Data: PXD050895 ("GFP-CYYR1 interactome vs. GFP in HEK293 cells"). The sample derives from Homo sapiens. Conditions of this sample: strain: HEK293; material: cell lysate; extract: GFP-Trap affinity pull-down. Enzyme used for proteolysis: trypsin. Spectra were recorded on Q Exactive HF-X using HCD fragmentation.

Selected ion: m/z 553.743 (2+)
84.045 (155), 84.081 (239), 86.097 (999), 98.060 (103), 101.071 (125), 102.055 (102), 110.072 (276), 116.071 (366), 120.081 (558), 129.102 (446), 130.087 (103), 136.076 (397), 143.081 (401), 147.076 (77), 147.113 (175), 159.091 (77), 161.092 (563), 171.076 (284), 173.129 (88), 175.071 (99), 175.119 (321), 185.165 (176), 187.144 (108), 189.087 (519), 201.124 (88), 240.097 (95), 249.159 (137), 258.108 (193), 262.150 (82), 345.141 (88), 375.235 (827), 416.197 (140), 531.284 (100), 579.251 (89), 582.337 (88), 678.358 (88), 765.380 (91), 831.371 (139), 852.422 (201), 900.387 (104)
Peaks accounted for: imm(L/I) = 86.097 | y3 = 375.235 | a2 = 161.092 | imm(F) = 120.081 | b2 = 189.087 | y1 = 175.119 | b2-H2O = 171.076 | b3-H2O = 258.108 | y7 = 831.371 | y8-H2O = 900.387 | internal SS = 175.071 | b4-H2O = 345.141 | internal LS-CO = 173.129 | internal LS = 201.124 | y2 = 262.150 | internal SS-CO = 147.076
Proposed sequence: STSSFSC[+31.9898]LSR (prob. 85%); else none of these (prob. 15%)
Modifications: dioxidation on C7; Calculated monoisotopic mass: 1105.4710 Da; Matched intensity: 54%; Backbone bonds with an ion: 5 of 9; Organism: Homo sapiens; Observed mass: 1105.471 Da; Order not shown by the fragments: S1-T2, S4-C7